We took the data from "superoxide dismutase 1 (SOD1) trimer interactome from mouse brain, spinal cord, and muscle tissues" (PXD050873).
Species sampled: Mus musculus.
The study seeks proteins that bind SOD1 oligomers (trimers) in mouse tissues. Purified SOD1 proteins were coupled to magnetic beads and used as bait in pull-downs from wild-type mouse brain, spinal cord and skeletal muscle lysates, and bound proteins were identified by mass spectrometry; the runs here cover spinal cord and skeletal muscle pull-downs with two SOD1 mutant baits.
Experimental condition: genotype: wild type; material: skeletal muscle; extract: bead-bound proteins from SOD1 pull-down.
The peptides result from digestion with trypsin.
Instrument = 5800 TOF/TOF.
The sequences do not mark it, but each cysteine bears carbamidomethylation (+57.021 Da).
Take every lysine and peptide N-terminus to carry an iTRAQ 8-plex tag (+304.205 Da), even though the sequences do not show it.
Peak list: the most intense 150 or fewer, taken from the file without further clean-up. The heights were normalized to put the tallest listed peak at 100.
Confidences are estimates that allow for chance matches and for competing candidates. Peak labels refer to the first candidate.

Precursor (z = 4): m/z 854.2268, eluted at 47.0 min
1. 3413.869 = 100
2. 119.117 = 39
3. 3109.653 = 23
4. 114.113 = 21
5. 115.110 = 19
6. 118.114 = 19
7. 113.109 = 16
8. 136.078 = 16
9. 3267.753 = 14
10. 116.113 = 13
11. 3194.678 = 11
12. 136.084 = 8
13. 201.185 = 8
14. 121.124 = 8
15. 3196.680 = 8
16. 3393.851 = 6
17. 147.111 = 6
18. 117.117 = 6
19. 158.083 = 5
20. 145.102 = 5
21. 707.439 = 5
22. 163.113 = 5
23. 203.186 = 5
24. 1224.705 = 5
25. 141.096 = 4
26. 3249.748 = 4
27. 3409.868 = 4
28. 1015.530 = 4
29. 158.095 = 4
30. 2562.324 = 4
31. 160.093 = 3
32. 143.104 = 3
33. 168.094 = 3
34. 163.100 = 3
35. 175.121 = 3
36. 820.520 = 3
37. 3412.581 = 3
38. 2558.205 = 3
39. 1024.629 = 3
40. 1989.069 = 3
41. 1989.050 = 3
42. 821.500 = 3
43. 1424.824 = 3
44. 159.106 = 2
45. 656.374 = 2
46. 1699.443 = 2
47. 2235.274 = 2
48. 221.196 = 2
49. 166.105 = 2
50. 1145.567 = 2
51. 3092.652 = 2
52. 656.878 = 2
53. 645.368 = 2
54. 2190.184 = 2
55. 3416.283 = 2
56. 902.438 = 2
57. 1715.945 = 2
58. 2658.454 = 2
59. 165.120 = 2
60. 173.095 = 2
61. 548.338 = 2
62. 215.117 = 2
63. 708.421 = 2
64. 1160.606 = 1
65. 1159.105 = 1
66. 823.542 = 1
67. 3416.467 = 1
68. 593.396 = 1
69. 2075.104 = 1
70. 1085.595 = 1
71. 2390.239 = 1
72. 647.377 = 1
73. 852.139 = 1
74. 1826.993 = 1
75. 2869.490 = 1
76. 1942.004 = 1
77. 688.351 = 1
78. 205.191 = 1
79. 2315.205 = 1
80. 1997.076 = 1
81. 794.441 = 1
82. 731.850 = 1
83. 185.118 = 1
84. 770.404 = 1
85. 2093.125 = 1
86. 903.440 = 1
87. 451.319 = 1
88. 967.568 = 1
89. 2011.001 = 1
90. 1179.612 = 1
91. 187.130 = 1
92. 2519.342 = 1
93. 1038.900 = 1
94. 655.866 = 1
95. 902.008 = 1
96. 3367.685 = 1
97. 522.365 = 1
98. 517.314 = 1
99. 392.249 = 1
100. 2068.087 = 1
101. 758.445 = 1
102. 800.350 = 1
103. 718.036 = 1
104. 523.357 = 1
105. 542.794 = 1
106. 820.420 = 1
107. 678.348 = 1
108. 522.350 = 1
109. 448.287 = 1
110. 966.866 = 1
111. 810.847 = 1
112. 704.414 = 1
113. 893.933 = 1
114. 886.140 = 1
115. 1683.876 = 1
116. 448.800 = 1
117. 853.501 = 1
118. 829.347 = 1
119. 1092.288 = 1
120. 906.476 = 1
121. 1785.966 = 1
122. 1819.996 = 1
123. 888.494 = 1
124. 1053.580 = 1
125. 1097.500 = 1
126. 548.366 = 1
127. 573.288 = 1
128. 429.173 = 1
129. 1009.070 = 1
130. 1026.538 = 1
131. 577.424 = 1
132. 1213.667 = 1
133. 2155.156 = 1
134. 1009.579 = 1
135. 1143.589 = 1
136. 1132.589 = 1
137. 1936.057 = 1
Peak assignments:
175.121,y1
517.314,y5
645.368,y6
758.445,y7
1179.612,y10
1826.993,y13
2190.184,y16
2390.239,y18
392.249,b1
1024.629,b4
548.338,b5++
1224.705,b6
656.374,b7++
1424.824,b8
794.441,b9++
1715.945,b10
2235.274,b12
886.140,b15+++
158.095,y1-NH3
215.117,y2-NH3
1785.966,b11-NH3
3413.869,p
136.078,immonium Y
113.109,reporter
114.113,reporter
115.110,reporter
116.113,reporter
117.117,reporter
118.114,reporter
119.117,reporter
656.878,b7++ 13C
Matches:
#1 SKAEAESLYQSKYEELQITAGR (confidence 0.90)
Formula: C129[13C]21H245N38[15N]3O48 | Calculated monoisotopic mass: 3412.8606 Da | Error: +5.1 ppm | Matched intensity: 53% | Backbone bonds with an ion: 13 of 21 | From protein: Keratin, type II cytoskeletal 1 (KRT1, P04264) | Position in protein: 365-386 | Taxon: Homo sapiens | Neutral mass: 3412.878 Da | Residues whose order the peaks leave open: K2-E4, S11-K12, Y13-E15, I18-G21